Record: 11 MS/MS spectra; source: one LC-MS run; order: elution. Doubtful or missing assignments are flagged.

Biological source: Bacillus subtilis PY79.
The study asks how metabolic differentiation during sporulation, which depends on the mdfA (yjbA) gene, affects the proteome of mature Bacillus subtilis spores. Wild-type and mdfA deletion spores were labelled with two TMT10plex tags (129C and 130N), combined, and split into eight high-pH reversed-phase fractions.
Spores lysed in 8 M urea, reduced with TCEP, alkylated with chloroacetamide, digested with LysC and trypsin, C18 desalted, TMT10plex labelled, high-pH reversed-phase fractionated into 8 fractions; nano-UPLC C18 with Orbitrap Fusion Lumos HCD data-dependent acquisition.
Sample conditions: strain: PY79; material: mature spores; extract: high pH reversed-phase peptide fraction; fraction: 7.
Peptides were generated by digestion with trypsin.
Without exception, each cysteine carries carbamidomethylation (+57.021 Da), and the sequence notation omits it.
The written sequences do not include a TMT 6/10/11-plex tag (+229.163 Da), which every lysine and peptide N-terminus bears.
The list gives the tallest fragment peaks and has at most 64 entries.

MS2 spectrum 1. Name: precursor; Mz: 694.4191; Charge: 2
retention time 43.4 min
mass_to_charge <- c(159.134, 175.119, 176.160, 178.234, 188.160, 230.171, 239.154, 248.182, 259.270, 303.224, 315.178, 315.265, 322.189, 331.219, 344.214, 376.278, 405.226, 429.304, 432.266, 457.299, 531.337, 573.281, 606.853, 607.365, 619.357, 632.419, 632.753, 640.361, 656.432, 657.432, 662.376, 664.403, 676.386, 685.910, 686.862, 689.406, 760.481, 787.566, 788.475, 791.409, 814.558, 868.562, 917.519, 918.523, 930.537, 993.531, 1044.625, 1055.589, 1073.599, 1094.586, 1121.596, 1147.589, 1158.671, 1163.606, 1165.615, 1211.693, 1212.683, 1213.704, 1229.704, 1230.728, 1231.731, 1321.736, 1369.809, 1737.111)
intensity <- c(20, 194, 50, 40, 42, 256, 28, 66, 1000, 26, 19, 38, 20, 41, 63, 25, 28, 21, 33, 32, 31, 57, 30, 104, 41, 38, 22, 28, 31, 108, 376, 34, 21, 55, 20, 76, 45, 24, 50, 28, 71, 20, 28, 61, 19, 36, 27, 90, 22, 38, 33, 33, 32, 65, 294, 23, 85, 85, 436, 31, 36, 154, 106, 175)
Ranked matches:
1. NLKPWDR with an M+1 precursor (confidence 35%)
Marked peaks: {"y(1)+": 175.119, "y(4)+": 573.281, "y(5)+": 930.537, "b(1)+": 344.214, "b(2)+": 457.299, "b(3)+": 814.558, "a(2)+": 429.304, "tag ion": 230.171}

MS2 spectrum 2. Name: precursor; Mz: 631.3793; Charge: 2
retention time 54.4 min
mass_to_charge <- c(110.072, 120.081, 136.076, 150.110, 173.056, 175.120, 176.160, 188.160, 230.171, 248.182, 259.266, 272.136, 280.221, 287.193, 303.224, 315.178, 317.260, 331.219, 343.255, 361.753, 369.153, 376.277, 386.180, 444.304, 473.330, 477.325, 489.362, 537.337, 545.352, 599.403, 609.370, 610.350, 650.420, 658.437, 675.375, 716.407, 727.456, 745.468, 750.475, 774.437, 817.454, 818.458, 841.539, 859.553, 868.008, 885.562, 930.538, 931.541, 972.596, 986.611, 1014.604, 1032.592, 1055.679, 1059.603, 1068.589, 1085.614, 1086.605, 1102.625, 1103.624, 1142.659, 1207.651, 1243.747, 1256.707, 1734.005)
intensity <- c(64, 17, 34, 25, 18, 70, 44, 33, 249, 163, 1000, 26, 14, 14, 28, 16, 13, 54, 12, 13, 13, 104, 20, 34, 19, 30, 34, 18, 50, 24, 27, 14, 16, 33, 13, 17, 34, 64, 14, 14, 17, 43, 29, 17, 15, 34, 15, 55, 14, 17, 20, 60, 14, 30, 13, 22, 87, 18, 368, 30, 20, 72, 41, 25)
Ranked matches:
1. TLTLSLNNR with an M+1 precursor (confidence 90%)
Intensity explained: 23%
Species: Bacillus subtilis
Marked peaks: {"y(1)+": 175.120, "y(6)+": 716.407, "y(7)+": 817.454, "y(8)+": 930.538, "b(1)+": 331.219, "b(2)+": 444.304, "b(3)+": 545.352, "b(4)+": 658.437, "b(5)+": 745.468, "b(7)+": 972.596, "y(2)-NH3+": 272.136, "y(3)-NH3+": 386.180, "b(5)-H2O+": 727.456, "a(1)+": 303.224, "tag ion": 230.171, "y(7)+ 13C": 818.458, "y(8)+ 13C": 931.541}

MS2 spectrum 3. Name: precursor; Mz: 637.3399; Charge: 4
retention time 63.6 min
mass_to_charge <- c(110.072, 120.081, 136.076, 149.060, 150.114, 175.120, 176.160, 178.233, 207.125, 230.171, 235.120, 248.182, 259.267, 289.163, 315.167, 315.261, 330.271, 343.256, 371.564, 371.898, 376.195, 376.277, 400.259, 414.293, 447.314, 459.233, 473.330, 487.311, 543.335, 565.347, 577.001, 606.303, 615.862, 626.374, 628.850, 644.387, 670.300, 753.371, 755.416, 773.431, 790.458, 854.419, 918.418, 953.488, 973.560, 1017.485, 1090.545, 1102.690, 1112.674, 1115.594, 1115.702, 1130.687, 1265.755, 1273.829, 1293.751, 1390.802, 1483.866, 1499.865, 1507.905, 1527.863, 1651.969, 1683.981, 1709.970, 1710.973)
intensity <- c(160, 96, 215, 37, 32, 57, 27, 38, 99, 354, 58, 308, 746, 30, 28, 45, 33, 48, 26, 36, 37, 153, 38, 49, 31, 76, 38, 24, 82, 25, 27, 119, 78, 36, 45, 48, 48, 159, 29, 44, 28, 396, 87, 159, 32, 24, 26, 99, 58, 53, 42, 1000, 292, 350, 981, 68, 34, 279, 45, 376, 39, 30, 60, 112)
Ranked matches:
1. IAETEKYPHVTFFM(ox)SGGR with an M+2 precursor (confidence 99%)
Intensity explained: 71%
Species: Bacillus subtilis
Marked peaks: {"y(1)+": 175.120, "y(3)+": 289.163, "y(4)+": 376.195, "y(6)+": 670.300, "y(8)+": 918.418, "y(9)+": 1017.485, "b(1)+": 343.256, "b(2)+": 414.293, "b(3)+": 543.335, "b(4)+": 644.387, "b(5)+": 773.431, "b(6)+": 1130.687, "b(7)+": 1293.751, "b(8)+": 1390.802, "b(9)+": 1527.863, "y(5)-CH4SO+": 459.233, "y(6)-CH4SO+": 606.303, "y(7)-CH4SO+": 753.371, "y(8)-CH4SO+": 854.419, "y(9)-CH4SO+": 953.488, "y(10)-CH4SO+": 1090.545, "b(4)-H2O+": 626.374, "b(5)-H2O+": 755.416, "b(6)-H2O+": 1112.674, "b(11)-H2O+": 1709.970, "a(1)+": 315.261, "a(6)+": 1102.690, "a(7)+": 1265.755, "a(9)+": 1499.865, "PH-CO internal": 207.125, "PH internal": 235.120, "EK internal": 487.311, "imm H": 110.072, "imm F": 120.081, "imm Y": 136.076, "tag ion": 230.171, "b(11)-H2O+ 13C": 1710.973}

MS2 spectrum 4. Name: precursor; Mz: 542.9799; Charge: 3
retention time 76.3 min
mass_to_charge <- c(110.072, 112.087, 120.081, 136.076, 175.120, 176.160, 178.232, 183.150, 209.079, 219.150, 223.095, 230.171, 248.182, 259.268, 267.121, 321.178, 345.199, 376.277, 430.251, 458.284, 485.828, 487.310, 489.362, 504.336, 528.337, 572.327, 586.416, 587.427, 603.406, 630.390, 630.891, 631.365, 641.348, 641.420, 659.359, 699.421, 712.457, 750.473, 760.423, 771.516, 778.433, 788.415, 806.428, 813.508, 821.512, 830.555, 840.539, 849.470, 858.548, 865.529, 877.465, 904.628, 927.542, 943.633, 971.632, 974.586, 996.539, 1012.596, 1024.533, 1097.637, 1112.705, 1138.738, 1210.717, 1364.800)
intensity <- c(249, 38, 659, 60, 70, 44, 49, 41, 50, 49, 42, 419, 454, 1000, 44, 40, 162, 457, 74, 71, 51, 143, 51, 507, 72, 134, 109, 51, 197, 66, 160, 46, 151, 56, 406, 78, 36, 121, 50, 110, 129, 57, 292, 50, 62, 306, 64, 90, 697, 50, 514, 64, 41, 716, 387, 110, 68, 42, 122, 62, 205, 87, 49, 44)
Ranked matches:
1. N(deam)LNSFAFVQK (confidence 99%)
Intensity explained: 44%
Species: Bacillus subtilis
Marked peaks: {"y(1)+": 376.277, "y(2)+": 504.336, "y(3)+": 603.406, "y(4)+": 750.473, "y(5)+": 821.512, "b(1)+": 345.199, "b(2)+": 458.284, "b(3)+": 572.327, "b(4)+": 659.359, "b(5)+": 806.428, "b(6)+": 877.465, "b(7)+": 1024.533, "y(2)-NH3+": 487.310, "b(4)-H2O+": 641.348, "b(5)-H2O+": 788.415, "a(4)+": 631.365, "a(5)+": 778.433, "a(6)+": 849.470, "a(7)+": 996.539, "imm F": 120.081, "tag ion": 230.171}

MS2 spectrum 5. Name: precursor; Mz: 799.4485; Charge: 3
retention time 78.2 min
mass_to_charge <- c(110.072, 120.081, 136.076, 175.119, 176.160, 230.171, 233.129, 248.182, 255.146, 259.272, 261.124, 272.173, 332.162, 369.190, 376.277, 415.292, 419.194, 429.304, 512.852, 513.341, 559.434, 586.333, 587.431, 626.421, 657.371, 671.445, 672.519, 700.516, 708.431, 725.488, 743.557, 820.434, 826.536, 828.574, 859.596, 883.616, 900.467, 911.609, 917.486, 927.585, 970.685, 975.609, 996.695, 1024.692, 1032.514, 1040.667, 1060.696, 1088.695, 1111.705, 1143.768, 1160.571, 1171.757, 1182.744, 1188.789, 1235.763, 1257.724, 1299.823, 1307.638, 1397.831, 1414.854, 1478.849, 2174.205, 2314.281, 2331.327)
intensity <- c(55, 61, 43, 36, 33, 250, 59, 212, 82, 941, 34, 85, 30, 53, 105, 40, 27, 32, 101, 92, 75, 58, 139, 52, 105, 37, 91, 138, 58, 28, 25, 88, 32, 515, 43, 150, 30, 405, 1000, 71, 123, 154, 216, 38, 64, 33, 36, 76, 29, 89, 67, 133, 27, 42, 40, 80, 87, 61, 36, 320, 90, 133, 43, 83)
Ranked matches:
1. KLQM(ox)IFQDPYASLNPR with an M+1 precursor (confidence 99%)
Intensity explained: 60%
Species: Bacillus subtilis
Marked peaks: {"y(1)+": 175.119, "y(2)+": 272.173, "y(5)+": 586.333, "y(6)+": 657.371, "y(7)+": 820.434, "y(8)+": 917.486, "y(9)+": 1032.514, "y(10)+": 1160.571, "y(11)+": 1307.638, "b(1)+": 587.431, "b(2)+": 700.516, "b(3)+": 828.574, "b(4)+": 975.609, "b(5)+": 1088.695, "b(6)+": 1235.763, "b(8)+": 1478.849, "y(2)-NH3+": 255.146, "y(3)-NH3+": 369.190, "y(8)-NH3+": 900.467, "b(4)-CH4SO+": 911.609, "b(5)-CH4SO+": 1024.692, "b(6)-CH4SO+": 1171.757, "b(7)-CH4SO+": 1299.823, "b(8)-CH4SO+": 1414.854, "a(1)+": 559.434, "a(2)+": 672.519, "a(5)+": 1060.696, "PY-CO internal": 233.129, "PY internal": 261.124, "PYA internal": 332.162, "PYAS internal": 419.194, "imm F": 120.081, "imm Y": 136.076, "tag ion": 230.171}

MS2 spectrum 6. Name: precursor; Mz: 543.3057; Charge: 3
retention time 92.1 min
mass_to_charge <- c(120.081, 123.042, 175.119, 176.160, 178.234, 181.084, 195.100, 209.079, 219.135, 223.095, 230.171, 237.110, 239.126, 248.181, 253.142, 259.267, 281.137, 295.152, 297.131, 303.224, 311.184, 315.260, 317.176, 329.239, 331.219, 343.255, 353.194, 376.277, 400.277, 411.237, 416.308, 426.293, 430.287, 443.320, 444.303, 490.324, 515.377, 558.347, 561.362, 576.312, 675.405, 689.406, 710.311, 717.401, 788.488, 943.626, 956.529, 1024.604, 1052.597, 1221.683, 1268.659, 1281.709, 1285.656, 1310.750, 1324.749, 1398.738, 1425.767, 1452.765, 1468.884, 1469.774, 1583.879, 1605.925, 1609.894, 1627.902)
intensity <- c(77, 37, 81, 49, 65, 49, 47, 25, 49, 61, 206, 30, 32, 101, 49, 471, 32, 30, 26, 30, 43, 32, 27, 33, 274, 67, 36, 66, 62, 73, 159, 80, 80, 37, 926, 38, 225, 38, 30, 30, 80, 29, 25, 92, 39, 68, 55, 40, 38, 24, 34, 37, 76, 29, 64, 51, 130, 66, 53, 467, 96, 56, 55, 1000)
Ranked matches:
1. LFANLLETAGATR, carrying a sodium ion in place of a proton (+21.982 Da) at an undetermined site (confidence 40%)
Marked peaks: {"y(1)+": 175.119, "y(6)+": 576.312, "y(12)+": 1285.656, "b(1)+": 343.255, "b(2)+": 490.324, "b(3)+": 561.362, "b(4)+": 675.405, "b(5)+": 788.488, "b(7)+": 1052.597, "b(10)+": 1281.709, "y(7)-NH3+": 710.311, "a(1)+": 315.260, "a(7)+": 1024.604, "precursor+": 1627.902, "imm F": 120.081, "tag ion": 230.171}

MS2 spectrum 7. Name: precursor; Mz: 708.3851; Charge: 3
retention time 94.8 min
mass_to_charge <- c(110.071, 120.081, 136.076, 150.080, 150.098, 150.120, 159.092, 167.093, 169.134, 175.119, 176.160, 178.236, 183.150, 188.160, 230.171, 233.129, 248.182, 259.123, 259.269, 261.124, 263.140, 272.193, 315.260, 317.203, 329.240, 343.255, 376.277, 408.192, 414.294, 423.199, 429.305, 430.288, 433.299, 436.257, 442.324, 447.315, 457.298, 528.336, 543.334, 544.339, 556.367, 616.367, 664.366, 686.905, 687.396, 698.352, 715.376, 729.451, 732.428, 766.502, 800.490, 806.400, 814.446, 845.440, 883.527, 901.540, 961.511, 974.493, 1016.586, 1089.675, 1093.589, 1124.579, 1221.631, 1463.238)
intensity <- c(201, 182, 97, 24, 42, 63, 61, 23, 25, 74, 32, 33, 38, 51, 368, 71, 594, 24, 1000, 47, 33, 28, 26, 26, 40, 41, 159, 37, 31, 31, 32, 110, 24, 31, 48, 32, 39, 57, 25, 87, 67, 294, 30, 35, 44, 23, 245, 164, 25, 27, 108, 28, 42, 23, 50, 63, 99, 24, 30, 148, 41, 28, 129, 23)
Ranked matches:
1. SIWIATPYFVPNESIR with an M+1 precursor (confidence 90%)
Intensity explained: 38%
Species: Bacillus subtilis
Marked peaks: {"y(1)+": 175.119, "y(6)+": 715.376, "y(7)+": 814.446, "y(8)+": 961.511, "y(9)+": 1124.579, "y(10)+": 1221.631, "b(1)+": 317.203, "b(2)+": 430.288, "b(3)+": 616.367, "b(4)+": 729.451, "b(5)+": 800.490, "b(6)+": 901.540, "y(6)-NH3+": 698.352, "b(6)-H2O+": 883.527, "PYF internal": 408.192, "imm F": 120.081, "imm Y": 136.076, "imm W": 159.092, "tag ion": 230.171}

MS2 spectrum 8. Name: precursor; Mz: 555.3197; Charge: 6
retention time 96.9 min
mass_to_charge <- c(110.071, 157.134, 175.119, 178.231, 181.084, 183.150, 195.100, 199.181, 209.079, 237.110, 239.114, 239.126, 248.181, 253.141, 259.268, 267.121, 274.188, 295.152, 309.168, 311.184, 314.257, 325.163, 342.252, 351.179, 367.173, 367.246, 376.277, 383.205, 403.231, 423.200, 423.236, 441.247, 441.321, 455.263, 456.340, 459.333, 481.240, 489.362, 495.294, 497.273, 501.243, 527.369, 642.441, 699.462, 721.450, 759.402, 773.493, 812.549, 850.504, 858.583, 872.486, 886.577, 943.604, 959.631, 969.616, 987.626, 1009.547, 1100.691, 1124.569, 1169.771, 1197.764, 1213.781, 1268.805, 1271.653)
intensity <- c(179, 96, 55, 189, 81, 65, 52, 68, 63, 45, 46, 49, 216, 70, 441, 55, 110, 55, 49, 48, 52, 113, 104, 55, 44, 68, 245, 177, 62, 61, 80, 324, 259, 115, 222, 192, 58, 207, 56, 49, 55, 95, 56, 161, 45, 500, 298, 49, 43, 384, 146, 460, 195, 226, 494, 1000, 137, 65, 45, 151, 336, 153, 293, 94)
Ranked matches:
1. EKGLTPLAILLTHAHFDHIGALDEVR with an M+2 precursor (confidence 99%)
Intensity explained: 51%
Species: Bacillus subtilis
Marked peaks: {"y(1)+": 175.119, "y(2)+": 274.188, "y(3)+": 403.231, "y(7)+": 759.402, "y(8)+": 872.486, "y(9)+": 1009.547, "y(10)+": 1124.569, "y(11)+": 1271.653, "b(3)+": 773.493, "b(4)+": 886.577, "b(5)+": 987.626, "b(7)+": 1197.764, "b(8)+": 1268.805, "b(5)-H2O+": 969.616, "a(4)+": 858.583, "a(5)+": 959.631, "a(7)+": 1169.771, "TH internal": 239.114, "DHIG internal": 423.200, "LTHA internal": 423.236, "imm H": 110.071}

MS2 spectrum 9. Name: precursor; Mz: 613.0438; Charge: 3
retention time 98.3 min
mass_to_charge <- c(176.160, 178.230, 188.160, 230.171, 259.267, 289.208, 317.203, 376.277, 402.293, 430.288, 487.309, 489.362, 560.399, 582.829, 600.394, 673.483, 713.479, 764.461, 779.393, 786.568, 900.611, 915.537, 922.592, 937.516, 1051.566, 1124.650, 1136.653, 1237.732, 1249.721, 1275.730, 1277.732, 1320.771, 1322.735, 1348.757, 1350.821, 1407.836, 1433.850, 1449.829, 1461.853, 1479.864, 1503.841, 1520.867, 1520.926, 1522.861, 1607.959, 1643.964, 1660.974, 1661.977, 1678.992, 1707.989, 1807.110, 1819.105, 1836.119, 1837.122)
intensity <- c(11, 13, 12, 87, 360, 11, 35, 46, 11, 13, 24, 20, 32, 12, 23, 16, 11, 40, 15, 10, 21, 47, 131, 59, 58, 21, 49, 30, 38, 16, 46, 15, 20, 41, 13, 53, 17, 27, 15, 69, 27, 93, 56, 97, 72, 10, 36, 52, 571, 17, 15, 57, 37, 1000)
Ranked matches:
1. SIGLISDNLLALK + a sodium ion in place of a proton (+21.982 Da) (site open) (confidence 90%)
Species: Bacillus subtilis
Marked peaks: {"y(1)+": 376.277, "y(2)+": 489.362, "y(3)+": 560.399, "y(4)+": 673.483, "y(5)+": 786.568, "y(6)+": 900.611, "y(8)+": 1124.650, "y(9)+": 1237.732, "y(10)+": 1350.821, "y(11)+": 1407.836, "y(12)+": 1520.926, "b(1)+": 317.203, "b(2)+": 430.288, "b(3)+": 487.309, "b(4)+": 600.394, "b(5)+": 713.479, "b(7)+": 937.516, "b(8)+": 1051.566, "b(10)+": 1277.732, "b(12)+": 1461.853, "a(1)+": 289.208, "a(2)+": 402.293, "a(12)+": 1433.850, "precursor+": 1837.122, "tag ion": 230.171}

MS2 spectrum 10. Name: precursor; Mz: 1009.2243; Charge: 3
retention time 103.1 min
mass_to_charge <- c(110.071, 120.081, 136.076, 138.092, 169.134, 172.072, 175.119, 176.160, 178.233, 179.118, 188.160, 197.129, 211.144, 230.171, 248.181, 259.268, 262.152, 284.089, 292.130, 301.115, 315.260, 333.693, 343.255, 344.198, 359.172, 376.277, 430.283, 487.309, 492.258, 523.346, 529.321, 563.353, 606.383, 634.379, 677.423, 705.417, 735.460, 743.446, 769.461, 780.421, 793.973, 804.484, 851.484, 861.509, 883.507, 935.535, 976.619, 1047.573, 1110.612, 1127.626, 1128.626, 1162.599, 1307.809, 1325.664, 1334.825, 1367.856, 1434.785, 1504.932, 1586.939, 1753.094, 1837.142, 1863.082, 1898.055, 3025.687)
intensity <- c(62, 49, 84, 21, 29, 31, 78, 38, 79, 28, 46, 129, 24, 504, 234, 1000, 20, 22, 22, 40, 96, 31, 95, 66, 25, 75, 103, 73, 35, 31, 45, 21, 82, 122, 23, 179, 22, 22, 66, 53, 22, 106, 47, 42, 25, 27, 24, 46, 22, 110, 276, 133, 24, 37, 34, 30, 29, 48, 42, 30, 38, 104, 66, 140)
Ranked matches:
1. LSGFAVGADDYITKPFNPLELAAR with an M+2 precursor (confidence 80%)
2. LSGFAVGADDYITKPFN(deam)PLELAAR with an M+1 precursor (confidence 20%)
Species: Bacillus subtilis
Marked peaks, assuming the first: {"y(1)+": 175.119, "y(7)+": 769.461, "y(8)+": 883.507, "y(10)+": 1127.626, "y(18)++": 1110.612, "b(1)+": 343.255, "b(2)+": 430.283, "b(3)+": 487.309, "b(4)+": 634.379, "b(5)+": 705.417, "b(6)+": 804.484, "b(7)+": 861.509, "b(9)+": 1047.573, "b(10)+": 1162.599, "b(11)+": 1325.664, "a(1)+": 315.260, "a(4)+": 606.383, "a(5)+": 677.423, "SGF internal": 292.130, "PFN internal": 359.172, "YITK internal": 735.460, "imm F": 120.081, "imm Y": 136.076, "tag ion": 230.171, "y(10)+ 13C": 1128.626}

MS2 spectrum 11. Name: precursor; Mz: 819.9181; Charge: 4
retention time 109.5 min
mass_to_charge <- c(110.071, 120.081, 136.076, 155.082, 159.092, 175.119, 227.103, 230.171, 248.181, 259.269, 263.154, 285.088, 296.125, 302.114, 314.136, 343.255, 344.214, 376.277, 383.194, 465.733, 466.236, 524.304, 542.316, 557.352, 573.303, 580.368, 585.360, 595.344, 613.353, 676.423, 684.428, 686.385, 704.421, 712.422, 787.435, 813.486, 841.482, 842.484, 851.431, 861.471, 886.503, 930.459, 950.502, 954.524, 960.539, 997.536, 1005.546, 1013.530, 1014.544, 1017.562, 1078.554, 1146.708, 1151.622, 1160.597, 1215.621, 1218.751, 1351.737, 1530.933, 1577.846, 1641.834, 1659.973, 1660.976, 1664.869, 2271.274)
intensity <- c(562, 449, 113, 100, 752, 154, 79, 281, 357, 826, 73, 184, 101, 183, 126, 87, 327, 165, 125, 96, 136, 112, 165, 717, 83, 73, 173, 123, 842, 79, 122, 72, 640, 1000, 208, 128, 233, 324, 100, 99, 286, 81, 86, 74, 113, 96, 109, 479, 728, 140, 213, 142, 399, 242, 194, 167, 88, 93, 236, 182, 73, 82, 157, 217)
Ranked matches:
1. NPTAVWDFWSLSPESLHQVTILM(ox)SDR with an M+2 precursor (confidence 90%)
Intensity explained: 53%
Species: Bacillus subtilis
Marked peaks: {"y(1)+": 175.119, "y(7)+": 851.431, "y(8)+": 950.502, "y(9)+": 1078.554, "y(10)+": 1215.621, "y(14)+": 1641.834, "b(1)+": 344.214, "b(3)+": 542.316, "b(4)+": 613.353, "b(5)+": 712.422, "b(7)+": 1013.530, "b(8)+": 1160.597, "y(5)-CH4SO+": 573.303, "y(6)-CH4SO+": 686.385, "y(7)-CH4SO+": 787.435, "y(8)-CH4SO+": 886.503, "y(10)-CH4SO+": 1151.622, "y(12)-CH4SO+": 1351.737, "y(15)-CH4SO+": 1664.869, "b(3)-H2O+": 524.304, "b(4)-H2O+": 595.344, "a(4)+": 585.360, "a(5)+": 684.428, "SPE-H2O internal": 296.125, "SPE internal": 314.136, "imm H": 110.071, "imm F": 120.081, "imm W": 159.092, "tag ion": 230.171}